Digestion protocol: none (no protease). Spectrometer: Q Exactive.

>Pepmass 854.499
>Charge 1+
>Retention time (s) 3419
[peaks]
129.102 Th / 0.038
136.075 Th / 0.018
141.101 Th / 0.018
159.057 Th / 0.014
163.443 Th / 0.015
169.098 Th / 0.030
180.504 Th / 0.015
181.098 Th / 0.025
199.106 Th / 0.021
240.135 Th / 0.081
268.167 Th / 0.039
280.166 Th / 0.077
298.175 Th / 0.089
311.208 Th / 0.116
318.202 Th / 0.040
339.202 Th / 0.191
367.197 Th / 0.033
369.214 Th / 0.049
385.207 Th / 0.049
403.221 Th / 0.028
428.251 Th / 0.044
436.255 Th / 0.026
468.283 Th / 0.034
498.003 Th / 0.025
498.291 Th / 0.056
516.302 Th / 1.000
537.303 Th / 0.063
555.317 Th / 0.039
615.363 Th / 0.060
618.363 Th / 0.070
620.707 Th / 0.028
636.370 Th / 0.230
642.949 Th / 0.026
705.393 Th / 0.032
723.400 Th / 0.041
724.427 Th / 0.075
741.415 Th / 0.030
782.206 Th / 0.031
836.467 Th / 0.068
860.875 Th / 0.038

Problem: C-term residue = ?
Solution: Leucine or isoleucine (L/I).

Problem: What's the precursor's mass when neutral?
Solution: (m/z − 1.00728) × 1 = 853.492 Da.

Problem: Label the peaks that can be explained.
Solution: 516.302 -> y_5, 636.370 -> b_7, 339.202 -> b_4, 311.208 -> a_4, 298.175 -> int(VPT), 240.135 -> b_3, 280.166 -> int(VPT-H2O), 618.363 -> b_7-H2O, 537.303 -> b_6, 498.291 -> y_5-H2O, 369.214 -> int(AVPT), 385.207 -> int(PTVS), 723.400 -> b_8, 318.202 -> y_3, 268.167 -> int(PAV), 705.393 -> b_8-H2O, 169.098 -> b_2, 436.255 -> b_5, 181.098 -> int(PT-H2O), 199.106 -> int(PT), 141.101 -> a_2

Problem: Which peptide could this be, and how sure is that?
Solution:
#1 APAVPTVSL (confident, 99%)

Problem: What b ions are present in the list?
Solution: b2, b3, b4, b5, b6, b7 and b8.

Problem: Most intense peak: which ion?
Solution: m/z 516.302, ion y_5, the last 5 residues (PTVSL), charge 1+.

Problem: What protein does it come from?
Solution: SR-related and CTD-associated factor 8 (SCAF8, Q9UPN6), residues 646 to 654.

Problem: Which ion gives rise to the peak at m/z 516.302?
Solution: m/z 516.302: y_5, the last 5 residues (PTVSL), charge 1+.